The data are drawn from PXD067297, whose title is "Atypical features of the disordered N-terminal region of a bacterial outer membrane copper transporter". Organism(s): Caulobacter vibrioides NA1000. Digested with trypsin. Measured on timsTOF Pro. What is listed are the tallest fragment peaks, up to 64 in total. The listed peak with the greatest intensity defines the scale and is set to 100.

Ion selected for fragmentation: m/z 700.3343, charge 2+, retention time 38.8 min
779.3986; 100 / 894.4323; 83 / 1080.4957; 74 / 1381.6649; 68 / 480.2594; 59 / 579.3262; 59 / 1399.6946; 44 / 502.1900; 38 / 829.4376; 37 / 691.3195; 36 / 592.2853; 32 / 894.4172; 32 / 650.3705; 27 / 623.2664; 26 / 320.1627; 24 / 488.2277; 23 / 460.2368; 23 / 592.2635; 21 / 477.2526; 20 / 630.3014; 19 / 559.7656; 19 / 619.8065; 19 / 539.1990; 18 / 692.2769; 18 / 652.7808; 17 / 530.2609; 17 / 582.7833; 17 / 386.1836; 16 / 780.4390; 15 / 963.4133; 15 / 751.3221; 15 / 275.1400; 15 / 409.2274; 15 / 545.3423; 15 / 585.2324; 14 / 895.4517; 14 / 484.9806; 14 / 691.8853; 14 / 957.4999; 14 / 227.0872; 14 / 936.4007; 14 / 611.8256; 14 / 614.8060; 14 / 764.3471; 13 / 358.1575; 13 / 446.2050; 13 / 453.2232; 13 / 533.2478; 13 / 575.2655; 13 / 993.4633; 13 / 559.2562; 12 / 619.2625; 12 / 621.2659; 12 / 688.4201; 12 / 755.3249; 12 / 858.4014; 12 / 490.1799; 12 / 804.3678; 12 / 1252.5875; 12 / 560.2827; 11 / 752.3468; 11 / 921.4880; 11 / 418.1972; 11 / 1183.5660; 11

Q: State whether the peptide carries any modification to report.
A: None to report.

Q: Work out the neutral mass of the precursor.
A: 1398.654 Da. Working: subtract the proton mass 1.00728 from the m/z, then multiply by 2.

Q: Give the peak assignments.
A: 320.1627 is b3, 409.2274 is y3, 480.2594 is y4, 488.2277 is b4-H2O, 502.1900 is internal WDEA, 579.3262 is y5, 621.2659 is b5, 650.3705 is y6, 691.3195 is prec-H2O^2, 779.3986 is y7, 894.4323 is y8, 1080.4957 is y9, 1252.5875 is y11

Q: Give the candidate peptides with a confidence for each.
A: FATWDEAVAYAR - 99%

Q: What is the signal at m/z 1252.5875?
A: Ion y11 is the peak at m/z 1252.5875: the last 11 residues (ATWDEAVAYAR), charge 1+.